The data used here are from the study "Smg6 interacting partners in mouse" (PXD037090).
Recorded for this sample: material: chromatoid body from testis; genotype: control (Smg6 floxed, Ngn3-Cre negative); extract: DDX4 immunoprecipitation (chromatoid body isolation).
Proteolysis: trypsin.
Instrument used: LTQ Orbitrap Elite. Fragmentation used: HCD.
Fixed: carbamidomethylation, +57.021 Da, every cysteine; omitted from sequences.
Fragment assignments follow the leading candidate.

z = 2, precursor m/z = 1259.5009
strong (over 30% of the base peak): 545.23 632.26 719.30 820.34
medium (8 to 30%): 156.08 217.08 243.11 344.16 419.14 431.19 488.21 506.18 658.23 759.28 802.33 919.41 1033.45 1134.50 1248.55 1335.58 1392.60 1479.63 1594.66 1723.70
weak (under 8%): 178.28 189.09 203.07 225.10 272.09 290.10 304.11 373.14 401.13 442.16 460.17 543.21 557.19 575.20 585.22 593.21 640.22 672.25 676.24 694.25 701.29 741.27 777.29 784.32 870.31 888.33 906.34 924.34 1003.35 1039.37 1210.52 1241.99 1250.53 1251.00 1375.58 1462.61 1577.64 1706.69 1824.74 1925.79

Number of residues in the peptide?
Number of residues: 26.

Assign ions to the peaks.
y1 +H = 156.08; y2 +S = 243.11; y3 +T = 344.16; y4 +S = 431.19; y5 +G = 488.21; y6 +G = 545.23; y7 +S = 632.26; y8 +S = 719.30; y9 +T = 820.34; y10 +V = 919.41; y11 +N = 1033.45; y12 +T = 1134.50; y13 +N = 1248.55; y14 +S = 1335.58; y15 +G = 1392.60; y16 +S = 1479.63; y17 +D = 1594.66; y18 +E = 1723.70; y19 +T = 1824.74; y20 +T = 1925.79; b2 +SE = 217.08; b3 +S = 304.11; b4 +D = 419.14; b5 +S = 506.18; b6 +S = 593.21; b7 +T = 694.25; b9 +TE = 924.34; b10 +D = 1039.37; y2-H2O = 225.10; y8-H2O = 701.29; y9-H2O = 802.33; y15-NH3 = 1375.58; y16-NH3 = 1462.61; y17-NH3 = 1577.64; y18-NH3 = 1706.69; b4-H2O = 401.13; b6-H2O = 575.20; b7-H2O = 676.24; b8-H2O = 777.29; b9-H2O = 906.34; a2 = 189.09; p-NH3++ = 1251.00; int(SD) = 203.07; int(SDS-H2O) = 272.09; int(SDS) = 290.10

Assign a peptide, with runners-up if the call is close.
SESDSSTTEDSGSNTNVTSSGGSTSH, probability 0.99

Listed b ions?
b2, b3, b4, b5, b6, b7, b9 and b10.

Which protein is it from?
Disintegrin and metalloproteinase domain-containing protein 5 (Adam5, Q3TTE0), residues 726 to 751.

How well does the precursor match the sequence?
From the calculated m/z, 1259.5002, an error of +0.5 ppm follows.